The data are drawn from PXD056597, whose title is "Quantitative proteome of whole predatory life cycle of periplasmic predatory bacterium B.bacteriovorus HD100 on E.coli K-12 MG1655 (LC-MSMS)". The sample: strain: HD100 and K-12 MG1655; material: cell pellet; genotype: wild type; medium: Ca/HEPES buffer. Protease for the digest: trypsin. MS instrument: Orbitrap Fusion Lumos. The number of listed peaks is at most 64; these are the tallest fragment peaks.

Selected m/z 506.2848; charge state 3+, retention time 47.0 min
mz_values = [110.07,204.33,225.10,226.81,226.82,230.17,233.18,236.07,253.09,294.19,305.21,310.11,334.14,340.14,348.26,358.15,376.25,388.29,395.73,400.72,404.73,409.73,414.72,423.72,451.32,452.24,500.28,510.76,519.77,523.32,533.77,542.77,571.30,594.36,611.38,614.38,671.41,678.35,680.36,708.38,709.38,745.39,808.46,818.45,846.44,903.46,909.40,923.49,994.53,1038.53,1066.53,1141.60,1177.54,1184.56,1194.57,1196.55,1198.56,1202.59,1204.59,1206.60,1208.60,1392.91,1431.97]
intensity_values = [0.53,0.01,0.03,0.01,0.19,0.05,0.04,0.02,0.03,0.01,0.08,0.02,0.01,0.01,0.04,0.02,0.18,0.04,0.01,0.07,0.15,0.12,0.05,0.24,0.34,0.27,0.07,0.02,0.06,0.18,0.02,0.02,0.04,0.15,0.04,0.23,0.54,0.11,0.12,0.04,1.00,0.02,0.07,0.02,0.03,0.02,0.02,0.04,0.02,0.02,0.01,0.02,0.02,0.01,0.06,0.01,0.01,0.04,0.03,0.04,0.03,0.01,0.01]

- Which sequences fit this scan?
  [TMTpro]-AFADHGYK[TMTpro]
Confidence: 99%

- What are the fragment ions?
  immonium H (110.07), int. DH-CO (225.10), int. DH (253.09), whole tag (305.21), int. DHG (310.11), int. FAD (334.14), a1 (348.26), int. HGY (358.15), b1 (376.25), y4²⁺ (404.73), b5-H2O²⁺ (414.72), b5²⁺ (423.72), y1 (451.32), b6²⁺ (452.24), precursor-H2O³⁺ (500.28), b2 (523.32), b7²⁺ (533.77), y7²⁺ (571.30), b3 (594.36), y2 (614.38), y3 (671.41), b4 (709.38), y4 (808.46), a5 (818.45), b5 (846.44), b6 (903.46), y5 (923.49), y6 (994.53), a7 (1038.53), b7 (1066.53), y7 (1141.60)